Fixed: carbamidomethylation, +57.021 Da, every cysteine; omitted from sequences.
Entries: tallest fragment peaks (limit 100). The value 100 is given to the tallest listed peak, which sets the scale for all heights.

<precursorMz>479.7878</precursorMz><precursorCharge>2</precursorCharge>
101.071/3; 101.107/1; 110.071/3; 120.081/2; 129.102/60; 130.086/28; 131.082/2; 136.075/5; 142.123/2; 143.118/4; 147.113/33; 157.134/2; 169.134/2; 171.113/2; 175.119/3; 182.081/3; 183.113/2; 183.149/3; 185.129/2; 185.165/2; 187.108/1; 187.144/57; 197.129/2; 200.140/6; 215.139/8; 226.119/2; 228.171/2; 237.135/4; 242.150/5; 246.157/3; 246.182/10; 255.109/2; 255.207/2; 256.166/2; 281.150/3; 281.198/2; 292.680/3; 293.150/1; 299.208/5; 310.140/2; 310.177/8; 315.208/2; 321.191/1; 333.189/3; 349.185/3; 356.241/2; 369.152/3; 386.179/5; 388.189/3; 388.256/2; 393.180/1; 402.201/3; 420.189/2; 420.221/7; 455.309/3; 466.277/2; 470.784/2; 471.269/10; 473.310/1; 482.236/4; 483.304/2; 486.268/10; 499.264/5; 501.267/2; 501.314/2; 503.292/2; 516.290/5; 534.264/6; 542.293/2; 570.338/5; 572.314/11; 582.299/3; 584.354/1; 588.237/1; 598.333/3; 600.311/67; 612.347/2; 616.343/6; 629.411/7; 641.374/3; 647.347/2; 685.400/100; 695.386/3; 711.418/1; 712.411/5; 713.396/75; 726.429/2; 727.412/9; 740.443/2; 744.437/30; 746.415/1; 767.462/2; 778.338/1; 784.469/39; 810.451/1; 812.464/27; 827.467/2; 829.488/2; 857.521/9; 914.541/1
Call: TIDRNLVK [near certain]
Chemical formula: C41H75N13O13
Share of listed intensity explained: 75%
Bond coverage: 7 of 7
Source protein: Large ribosomal subunit protein bL9m (mrpl-9, Q95X39)
Peak identities: 101.107 (immonium K) | 129.102 (y1-H2O) | 130.086 (y1-NH3) | 147.113 (y1) | 187.144 (a2) | 197.129 (b2-H2O) | 215.139 (b2) | 228.171 (y2-H2O) | 246.182 (y2) | 315.208 (y5 2+) | 386.179 (internal DRN) | 470.784 (precursor-H2O 2+) | 473.310 (y4) | 483.304 (internal RNLV) | 486.268 (b4) | 499.264 (internal IDRN) | 572.314 (a5) | 582.299 (b5-H2O) | 600.311 (b5) | 629.411 (y5) | 685.400 (a6) | 695.386 (b6-H2O) | 713.396 (b6) | 726.429 (y6-H2O) | 727.412 (y6-NH3) | 744.437 (y6) | 784.469 (a7) | 812.464 (b7) | 857.521 (y7)

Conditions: Sample organism: Caenorhabditis elegans. Conditions of this sample: strain: syp-4::ha(ie29); gfp::cosa-1(meIs8); genotype: HA-tagged SYP-4, GFP-tagged COSA-1; material: meiotic nuclei from germline; time: young adult (48 hours after L1); medium: peptone-enriched nematode growth medium with E. coli OP50; treatment: bait: anti-HA antibody (SYP-4::HA); extract: anti-HA immunoprecipitation, in-gel digestion. Peptides were produced with chymotrypsin as the protease.